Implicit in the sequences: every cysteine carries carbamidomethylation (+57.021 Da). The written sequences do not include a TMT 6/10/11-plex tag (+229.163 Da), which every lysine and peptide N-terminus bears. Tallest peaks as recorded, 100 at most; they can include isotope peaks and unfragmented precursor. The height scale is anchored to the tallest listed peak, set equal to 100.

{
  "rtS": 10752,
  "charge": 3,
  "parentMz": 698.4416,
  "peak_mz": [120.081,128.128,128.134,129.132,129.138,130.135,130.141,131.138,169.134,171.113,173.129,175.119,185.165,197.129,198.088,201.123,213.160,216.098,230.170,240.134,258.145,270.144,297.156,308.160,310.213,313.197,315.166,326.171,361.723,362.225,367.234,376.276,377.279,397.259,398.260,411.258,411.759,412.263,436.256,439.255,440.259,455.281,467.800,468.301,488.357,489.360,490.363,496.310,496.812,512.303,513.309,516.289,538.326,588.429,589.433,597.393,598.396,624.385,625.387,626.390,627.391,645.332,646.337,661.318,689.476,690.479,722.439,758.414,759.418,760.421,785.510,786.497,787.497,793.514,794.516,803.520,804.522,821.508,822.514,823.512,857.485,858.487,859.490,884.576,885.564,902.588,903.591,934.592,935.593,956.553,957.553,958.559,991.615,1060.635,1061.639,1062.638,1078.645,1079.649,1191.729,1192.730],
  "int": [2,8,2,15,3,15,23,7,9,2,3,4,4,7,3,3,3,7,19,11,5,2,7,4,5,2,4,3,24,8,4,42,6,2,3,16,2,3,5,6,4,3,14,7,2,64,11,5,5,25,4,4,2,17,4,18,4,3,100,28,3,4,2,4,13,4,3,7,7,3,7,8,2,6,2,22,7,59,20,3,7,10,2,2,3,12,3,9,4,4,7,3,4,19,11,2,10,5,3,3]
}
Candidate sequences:
1) PAGGIPVLGSLVNTVLK | firm
Formula: C91[13C]8H171N21[15N]2O25
Calculated monoisotopic mass: 2092.3026 Da
Share of listed intensity explained: 80%
Bonds covered: 15 of 16
Protein match: BPI fold-containing family B member 1 (BPIFB1, Q8TDL5)
Observed mass: 2092.303 Da
Residues whose order the peaks leave open: P1-A2
Assignments: 128.128 is tag reporter; 128.134 is tag reporter; 129.132 is tag reporter; 129.138 is tag reporter; 130.135 is tag reporter; 130.141 is tag reporter; 131.138 is tag reporter; 169.134 is internal-PV-CO; 171.113 is internal-GI; 173.129 is internal-SL-CO; 185.165 is internal-VL-CO; 197.129 is internal-PV; 198.088 is internal-NT-H2O; 201.123 is internal-SL; 213.160 is internal-VL; 216.098 is internal-NT; 230.170 is whole tag; 240.134 is internal-LGS-H2O; 258.145 is internal-LGS; 297.156 is internal-VNT-H2O; 310.213 is internal-IPV; 315.166 is internal-VNT; 367.234 is internal-GIPV; 376.276 is y1; 377.279 is y1 13C; 398.260 is b2; 455.281 is b3; 489.360 is y2; 490.363 is y2 13C; 512.303 is b4; 513.309 is b4 13C; 588.429 is y3; 589.433 is y3 13C; 597.393 is a5; 598.396 is a5 13C; 625.387 is b5; 626.390 is b5 13C; 627.391 is b5 13C2; 689.476 is y4; 690.479 is y4 13C; 722.439 is b6; 785.510 is y5-H2O; 786.497 is y5-NH3; 787.497 is y5-NH3 13C; 793.514 is a7; 794.516 is a7 13C; 803.520 is y5; 804.522 is y5 13C; 821.508 is b7; 822.514 is b7 13C; 823.512 is b7 13C2; 884.576 is y6-H2O; 885.564 is y6-NH3; 902.588 is y6; 903.591 is y6 13C; 934.592 is b8; 935.593 is b8 13C; 991.615 is b9; 1060.635 is b10-H2O; 1061.639 is b10-H2O 13C; 1062.638 is b10-H2O 13C2; 1078.645 is b10; 1079.649 is b10 13C; 1191.729 is b11; 1192.730 is b11 13C

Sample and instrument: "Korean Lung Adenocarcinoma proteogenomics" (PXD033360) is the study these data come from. The biological material was derived from Homo sapiens. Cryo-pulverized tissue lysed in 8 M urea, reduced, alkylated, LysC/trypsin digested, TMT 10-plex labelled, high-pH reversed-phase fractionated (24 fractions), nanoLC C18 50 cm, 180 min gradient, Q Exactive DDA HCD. Recorded for this sample: material: lung tissue; clinical group: never-smoker lung adenocarcinoma without EGFR or ALK alteration; extract: tryptic peptides, high-pH reversed-phase fraction, global proteome; fraction: 8. Proteins were subjected to digestion with trypsin. For these measurements the instrument was Q Exactive and fragmentation was done by HCD.